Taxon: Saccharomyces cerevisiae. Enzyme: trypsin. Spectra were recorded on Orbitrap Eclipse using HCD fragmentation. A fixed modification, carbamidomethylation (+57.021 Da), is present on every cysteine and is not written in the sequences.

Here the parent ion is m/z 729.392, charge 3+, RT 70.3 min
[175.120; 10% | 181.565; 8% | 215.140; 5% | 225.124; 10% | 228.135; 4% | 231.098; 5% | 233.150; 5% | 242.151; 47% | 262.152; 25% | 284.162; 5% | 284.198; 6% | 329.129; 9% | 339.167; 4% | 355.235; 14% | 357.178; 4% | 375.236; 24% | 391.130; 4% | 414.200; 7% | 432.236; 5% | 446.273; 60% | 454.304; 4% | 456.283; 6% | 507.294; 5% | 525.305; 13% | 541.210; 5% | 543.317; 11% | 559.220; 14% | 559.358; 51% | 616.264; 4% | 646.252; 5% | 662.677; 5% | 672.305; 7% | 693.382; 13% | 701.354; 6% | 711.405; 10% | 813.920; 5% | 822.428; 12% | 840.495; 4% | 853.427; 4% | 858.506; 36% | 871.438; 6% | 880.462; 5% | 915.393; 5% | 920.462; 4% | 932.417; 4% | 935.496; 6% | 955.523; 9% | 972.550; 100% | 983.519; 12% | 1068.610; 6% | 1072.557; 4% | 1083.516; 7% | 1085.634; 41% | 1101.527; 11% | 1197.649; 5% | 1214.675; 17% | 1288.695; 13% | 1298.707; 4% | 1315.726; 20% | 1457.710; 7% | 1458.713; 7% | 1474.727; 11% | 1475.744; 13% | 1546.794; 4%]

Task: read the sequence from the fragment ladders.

Since the precursor at m/z 729.392 has charge 3+, its neutral mass is 2185.154 Da.

y ladder, starting at 19.018 for water plus a proton, read from the C-terminus:
y1 175.120: +156.102 = R
y2 262.152: +87.032 = S
y3 375.236: +113.084 = L/I
y4 446.273: +71.037 = A
y5 559.358: +113.085 = L/I
y7 858.506: +299.148 = perhaps L/I + W (order unknown)
y8 972.550: +114.044 = N
y9 1085.634: +113.084 = L/I
y10 1214.675: +129.041 = E
y11 1315.726: +101.051 = T
y12 1475.744: +160.018 = C(+57.02)
y13 1546.794: +71.050 = A
Taking the last y ion from MH+ leaves 639.37 = an unresolved gap

Take a proton (1.007) as the start and read the b series from the N-terminus:
b2 242.151: +241.144 = perhaps L/I + Q (order unknown)
b3 355.235: +113.084 = L/I
b4 456.283: +101.048 = T
b5 543.317: +87.034 = S
b7 711.405: +168.088 = perhaps A + P (order unknown)
b8 871.438: +160.033 = C(+57.02)
b10 1101.527: +230.089 = perhaps E + T, or M + V (order unknown)
b(n) 1457.710: +356.183 = an unresolved gap

From b 543.317, y 1546.794 and the neutral mass: 97.06 = P
From b 1457.710, y 858.506 and the neutral mass: 129.05 = E
From b 1457.710, y 559.358 and the neutral mass: 170.10 = perhaps A + V, or G + L/I (order unknown)

What the steps support is (241.144 Da)LTSPACTELNE(170.10 Da)LALSR; they leave the rest open. L = Leu or Ile.

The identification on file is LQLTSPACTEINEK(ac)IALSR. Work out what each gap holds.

241.144: LQ, 241.143 by calculation
170.10: K(ac), 170.106 by calculation
Peptide mass: 2185.141 Da (calculated).

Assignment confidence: 99%
Matched peaks: 175.120 y1 | 262.152 y2 | 375.236 y3 | 446.273 y4 | 559.358 y5 | 858.506 y7 | 972.550 y8 | 1085.634 y9 | 1214.675 y10 | 1315.726 y11 | 1475.744 y12 | 1546.794 y13 | 822.428 y14^2 | 242.151 b2 | 355.235 b3 | 456.283 b4 | 543.317 b5 | 711.405 b7 | 871.438 b8 | 1101.527 b10 | 1457.710 b13 | 840.495 y7-18 | 955.523 y8-17 | 1068.610 y9-17 | 1197.649 y10-17 | 1298.707 y11-17 | 813.920 y14-17^2 | 225.124 b2-17 | 525.305 b5-18 | 853.427 b8-18 | 1083.516 b10-18 | 215.140 internal-LT | 228.135 internal-IN | 231.098 internal-TE | 284.198 internal-K(ac)I | 329.129 internal-PAC | 339.167 internal-EIN-18 | 357.178 internal-EIN | 391.130 internal-CTE | 414.200 internal-NEK(ac) | 559.220 internal-PACTE | 672.305 internal-PACTEI | 1458.713 b13 13C